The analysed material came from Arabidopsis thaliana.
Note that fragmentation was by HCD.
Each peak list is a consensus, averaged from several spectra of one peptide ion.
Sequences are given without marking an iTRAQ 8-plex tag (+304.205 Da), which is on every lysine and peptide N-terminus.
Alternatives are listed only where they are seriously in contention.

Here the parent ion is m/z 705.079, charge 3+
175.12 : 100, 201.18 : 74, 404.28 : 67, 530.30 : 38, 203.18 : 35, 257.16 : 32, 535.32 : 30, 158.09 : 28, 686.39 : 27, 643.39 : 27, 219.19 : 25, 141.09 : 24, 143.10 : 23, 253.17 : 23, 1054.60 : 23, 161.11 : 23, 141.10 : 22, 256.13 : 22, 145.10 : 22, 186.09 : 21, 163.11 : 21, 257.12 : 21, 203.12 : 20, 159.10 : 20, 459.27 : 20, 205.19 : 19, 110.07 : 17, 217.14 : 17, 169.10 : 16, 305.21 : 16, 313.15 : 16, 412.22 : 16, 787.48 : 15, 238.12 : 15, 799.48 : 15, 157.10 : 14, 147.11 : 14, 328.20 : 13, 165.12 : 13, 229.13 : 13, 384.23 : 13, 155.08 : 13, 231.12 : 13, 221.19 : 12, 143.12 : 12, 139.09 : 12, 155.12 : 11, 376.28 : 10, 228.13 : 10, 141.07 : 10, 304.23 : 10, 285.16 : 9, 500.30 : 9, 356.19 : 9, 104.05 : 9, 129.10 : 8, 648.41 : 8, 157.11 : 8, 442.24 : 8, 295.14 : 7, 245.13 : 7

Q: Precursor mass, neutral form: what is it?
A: 2112.215 Da. Working: subtract the proton mass 1.00728 from the m/z, then multiply by 3.

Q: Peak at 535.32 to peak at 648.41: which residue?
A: Gap: 113.09 | Match: leucine or isoleucine (L/I) | Residue mass: 113.08

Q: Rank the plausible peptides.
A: {"VMLRPASPGTGVIAGGAVR": "very strong"}

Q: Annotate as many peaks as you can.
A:
ion	m/z
Imm-M	104.05
y1-H2O+	157.11
y1-NH3+	158.09
y1+	175.12
internal AGG	186.09
internal GAV	228.13
internal PAS-H2O	238.12
internal PAS	256.13
internal AGGA	257.12
y2-NH3+	257.16
internal GGAV	285.16
tag ion	305.21
internal ASPG	313.15
y3-NH3+	328.20
a1+	376.28
y4-H2O+	384.23
b1+	404.28
internal PGTGV	412.22
y5-NH3+	442.24
y5+	459.27
y6+	530.30
b2+	535.32
y7+	643.39
b3+	648.41
b11++	686.39
b4-NH3+	787.48
y9+	799.48
y12+	1054.60

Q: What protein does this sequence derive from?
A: Small ribosomal subunit protein uS5c (rps5, P93014), residues 231 to 249.

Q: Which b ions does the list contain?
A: b1, b2, b3 and b11.

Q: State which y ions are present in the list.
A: y1, y5, y6, y7, y9 and y12.